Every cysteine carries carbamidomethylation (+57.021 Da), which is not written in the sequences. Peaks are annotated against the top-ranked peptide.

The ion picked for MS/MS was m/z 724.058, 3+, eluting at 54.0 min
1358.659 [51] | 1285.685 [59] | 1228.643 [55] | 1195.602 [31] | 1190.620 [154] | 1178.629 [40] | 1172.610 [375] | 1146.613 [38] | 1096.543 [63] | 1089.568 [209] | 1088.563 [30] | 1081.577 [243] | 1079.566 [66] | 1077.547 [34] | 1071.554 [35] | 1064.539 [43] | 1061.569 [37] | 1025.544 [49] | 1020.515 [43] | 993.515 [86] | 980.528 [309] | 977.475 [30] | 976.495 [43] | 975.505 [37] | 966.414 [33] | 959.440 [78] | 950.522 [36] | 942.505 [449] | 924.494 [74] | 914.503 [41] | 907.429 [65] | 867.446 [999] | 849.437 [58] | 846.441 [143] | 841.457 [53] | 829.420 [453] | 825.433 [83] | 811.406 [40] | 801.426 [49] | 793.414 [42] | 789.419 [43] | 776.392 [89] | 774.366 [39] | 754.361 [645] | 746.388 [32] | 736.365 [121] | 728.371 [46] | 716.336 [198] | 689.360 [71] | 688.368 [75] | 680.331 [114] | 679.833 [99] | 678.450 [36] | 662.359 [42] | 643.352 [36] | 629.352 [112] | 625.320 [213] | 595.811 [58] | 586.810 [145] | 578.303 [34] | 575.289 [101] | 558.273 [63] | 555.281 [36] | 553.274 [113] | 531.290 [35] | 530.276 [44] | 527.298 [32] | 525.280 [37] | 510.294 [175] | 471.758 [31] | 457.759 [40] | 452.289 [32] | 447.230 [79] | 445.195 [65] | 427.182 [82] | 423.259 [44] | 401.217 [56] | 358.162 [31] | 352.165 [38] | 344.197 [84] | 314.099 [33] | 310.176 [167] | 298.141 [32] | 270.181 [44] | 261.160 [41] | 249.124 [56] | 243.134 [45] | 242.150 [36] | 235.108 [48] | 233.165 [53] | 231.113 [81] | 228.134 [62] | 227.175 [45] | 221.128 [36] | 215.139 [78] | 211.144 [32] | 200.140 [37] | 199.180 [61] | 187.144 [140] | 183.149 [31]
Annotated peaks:
y2 +YK: 310.176
y3 +L: 423.259
y4 +S: 510.294
y5 +D: 625.320
y6 +E: 754.361
y7 +L: 867.446
y8 +I: 980.528
y9 +T: 1081.577
y10 +F: 1228.643
b5: 553.274
b6 +Y: 716.336
b7 +L: 829.420
b8 +L: 942.505
b8^2+: 471.758
b9 +F: 1089.568
b10 +T: 1190.620
b10^2+: 595.811
y7-H2O: 849.437
y11-H2O^2+: 662.359
b7-H2O: 811.406
b8-H2O: 924.494
b9-H2O: 1071.554
b10-H2O: 1172.610
b10-H2O^2+: 586.810
b11-H2O: 1285.685
b11-H2O^2+: 643.352
a5: 525.280
a7: 801.426
a8: 914.503
int. TI-CO: 187.144
int. LL-CO: 199.180
int. NL-CO: 200.140
int. TI: 215.139
int. FT-CO: 221.128
int. LL: 227.175
int. NL: 228.134
int. FT-H2O: 231.113
int. LF-CO: 233.165
int. LE: 243.134
int. FT: 249.124
int. LF: 261.160
int. LED: 358.162
int. LEDS: 445.195
int. LHYL: 527.298
Call: TSNLHYLLFTILEDSLYK
Estimated probability: 0.99
Modifications: none; Chemical formula: C102H156N22O30; Monoisotopic mass: 2169.1358 Da; Intensity explained: 67%; Bonds covered: 12 of 17; Protein: Anaphase-promoting complex subunit 4 (ANAPC4, Q9UJX5); Location: 580-597; Neutral mass: 2169.152 Da; Residues whose order the peaks leave open: T1-H5, Y17-K18

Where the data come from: Species: Homo sapiens. The digestion used trypsin. Which fragmentation method? HCD.